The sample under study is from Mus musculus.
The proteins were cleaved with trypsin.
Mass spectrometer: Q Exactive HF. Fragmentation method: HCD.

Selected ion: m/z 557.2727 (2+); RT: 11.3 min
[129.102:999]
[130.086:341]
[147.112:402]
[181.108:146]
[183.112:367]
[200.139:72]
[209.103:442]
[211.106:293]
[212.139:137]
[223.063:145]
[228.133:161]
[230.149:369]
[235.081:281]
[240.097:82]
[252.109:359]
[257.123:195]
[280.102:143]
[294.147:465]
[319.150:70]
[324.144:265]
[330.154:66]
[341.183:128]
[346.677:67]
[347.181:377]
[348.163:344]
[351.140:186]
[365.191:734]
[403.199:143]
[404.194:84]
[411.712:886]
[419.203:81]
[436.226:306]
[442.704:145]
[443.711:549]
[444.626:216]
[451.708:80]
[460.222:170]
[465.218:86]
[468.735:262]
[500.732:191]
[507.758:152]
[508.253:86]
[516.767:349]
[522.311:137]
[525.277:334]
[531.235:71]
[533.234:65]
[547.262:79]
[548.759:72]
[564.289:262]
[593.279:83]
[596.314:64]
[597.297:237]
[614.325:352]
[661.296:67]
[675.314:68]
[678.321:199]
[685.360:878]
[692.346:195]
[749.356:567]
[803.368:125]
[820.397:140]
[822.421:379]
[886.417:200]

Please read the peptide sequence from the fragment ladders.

Charge 2+ and m/z 557.2727 put the neutral mass of the precursor at 1112.531 Da.

y ladder, starting at 19.018 for water plus a proton, read from the C-terminus:
y1 147.112: +128.094 = K
y2 294.147: +147.035 = M(+15.99)
y? 678.321: +384.174 = a stretch of undetermined residues
y? 749.356: +71.035 = A
y? 886.417: +137.061 = H
Whole peptide (MH+) minus the last y ion: 227.12 = a gap that may be A + R, or L/I + N, or Q + V (this step gives no order)

Series: b; read from: N-terminus; start: a proton (1.007):
b2 228.133: +227.126 = a gap that may be A + R, or L/I + N, or Q + V (this step gives no order)
b3 365.191: +137.058 = H
b4 436.226: +71.035 = A
b5 564.289: +128.063 = Q
b6 692.346: +128.057 = Q
b7 820.397: +128.051 = Q
Difference between MH+ less water and the last b ion: 275.13 = a gap that may be F + Q, or K + M(+15.99) (this step gives no order)

What the steps support is [227.126 Da]HAQQQM(+15.99)K; they leave the rest open.

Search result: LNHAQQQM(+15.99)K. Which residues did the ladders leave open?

- LN: calculated 227.127, observed 227.126
The whole peptide comes to 1112.540 Da, against 1112.531 measured.

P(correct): 0.99
Matched peaks:
129.102  y1-H2O
130.086  y1-NH3
147.112  y1
181.108  int HA-CO
200.139  a2
209.103  int HA
211.106  b2-NH3
228.133  b2
230.149  y2-CH4SO
252.109  int NH
257.123  int QQ
294.147  y2
346.677  b6++
347.181  b3-H2O
348.163  b3-NH3
365.191  b3
404.194  y3-H2O
411.712  y7-CH4SO++
419.203  b4-NH3
436.226  b4
443.711  y7++
465.218  int HAQQ
468.735  y8-CH4SO++
500.732  y8++
525.277  parent-CH4SO++
533.234  y4-NH3
547.262  b5-NH3
548.759  parent-NH3++
564.289  b5
614.325  y5-CH4SO
661.296  y5-NH3
675.314  b6-NH3
678.321  y5
685.360  y6-CH4SO
692.346  b6
749.356  y6
803.368  b7-NH3
820.397  b7
822.421  y7-CH4SO
886.417  y7